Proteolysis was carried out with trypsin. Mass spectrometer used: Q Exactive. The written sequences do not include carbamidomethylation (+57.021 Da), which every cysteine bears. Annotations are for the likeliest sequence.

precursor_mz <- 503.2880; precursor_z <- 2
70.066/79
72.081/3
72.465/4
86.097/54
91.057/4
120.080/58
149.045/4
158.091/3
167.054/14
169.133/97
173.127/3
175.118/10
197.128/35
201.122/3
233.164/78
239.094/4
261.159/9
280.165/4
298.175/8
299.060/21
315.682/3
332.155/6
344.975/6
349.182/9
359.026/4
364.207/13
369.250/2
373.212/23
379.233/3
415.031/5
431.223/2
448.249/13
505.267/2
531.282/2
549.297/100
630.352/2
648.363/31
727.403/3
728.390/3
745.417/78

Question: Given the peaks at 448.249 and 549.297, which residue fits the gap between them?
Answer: The spacing of 101.048 matches threonine (T), whose residue mass is 101.048.

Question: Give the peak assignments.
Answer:
* 70.066 = immonium P
* 72.081 = immonium V
* 86.097 = immonium L/I
* 120.080 = immonium F
* 158.091 = y1-NH3+
* 169.133 = int. PV-CO
* 173.127 = int. VT-CO
* 175.118 = y1+
* 197.128 = int. PV
* 201.122 = int. VT
* 233.164 = a2+
* 261.159 = b2+
* 280.165 = int. PVT-H2O
* 298.175 = int. PVT
* 315.682 = y6-H2O++
* 332.155 = y3-NH3+
* 349.182 = y3+
* 364.207 = y7-H2O++
* 373.212 = y7++
* 431.223 = y4-NH3+
* 448.249 = y4+
* 531.282 = y5-H2O+
* 549.297 = y5+
* 630.352 = y6-H2O+
* 648.363 = y6+
* 727.403 = y7-H2O+
* 728.390 = y7-NH3+
* 745.417 = y7+

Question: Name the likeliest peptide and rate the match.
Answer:
- FIPVTVSSR	0.99

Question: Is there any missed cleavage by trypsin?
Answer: Zero.

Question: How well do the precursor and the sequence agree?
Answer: Expected m/z 503.2900; deviation -4.0 ppm.

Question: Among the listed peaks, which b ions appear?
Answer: b2.